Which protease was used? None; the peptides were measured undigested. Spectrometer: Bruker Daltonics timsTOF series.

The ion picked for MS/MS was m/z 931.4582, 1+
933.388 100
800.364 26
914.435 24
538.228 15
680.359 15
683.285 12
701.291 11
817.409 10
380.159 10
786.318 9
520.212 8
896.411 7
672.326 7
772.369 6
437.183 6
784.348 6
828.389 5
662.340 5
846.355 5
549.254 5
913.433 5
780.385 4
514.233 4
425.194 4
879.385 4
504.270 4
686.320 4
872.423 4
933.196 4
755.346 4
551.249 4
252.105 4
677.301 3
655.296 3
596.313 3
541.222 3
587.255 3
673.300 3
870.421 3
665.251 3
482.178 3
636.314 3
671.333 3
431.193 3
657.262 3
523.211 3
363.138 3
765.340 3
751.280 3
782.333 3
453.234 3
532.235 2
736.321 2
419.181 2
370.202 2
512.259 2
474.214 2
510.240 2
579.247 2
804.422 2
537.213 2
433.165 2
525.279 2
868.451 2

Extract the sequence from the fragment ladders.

The precursor appears at m/z 931.4582 with charge 1+; its neutral mass is 930.451 Da.

Reading the b ions from the N-terminus, with a proton (1.007) as the start:
b2 252.105: +251.098 = a gap that fits H + N (order open)
b3 380.159: +128.054 = Q
b4 437.183: +57.024 = G
b5 538.228: +101.045 = T
b6 701.291: +163.063 = Y
b7 800.364: +99.073 = V
Spacing between the final b ion and MH+ minus water: 113.08 = L/I

Together the steps give [251.098 Da]QGTYVL, with each open stretch written as its mass. Read L as L or I.

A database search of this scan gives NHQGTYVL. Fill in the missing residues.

251.098 Da is NH, whose residues add up to 251.102.
The whole peptide comes to 930.456 Da, against 930.451 measured.

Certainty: 99%
Annotated peaks:
- 680.359: y6
- 817.409: y7
- 252.105: b2
- 380.159: b3
- 437.183: b4
- 538.228: b5
- 701.291: b6
- 800.364: b7
- 662.340: y6-H2O
- 520.212: b5-H2O
- 683.285: b6-H2O
- 510.240: a5
- 673.300: a6
- 772.369: a7
- 913.433: precursor-H2O
- 914.435: precursor-NH3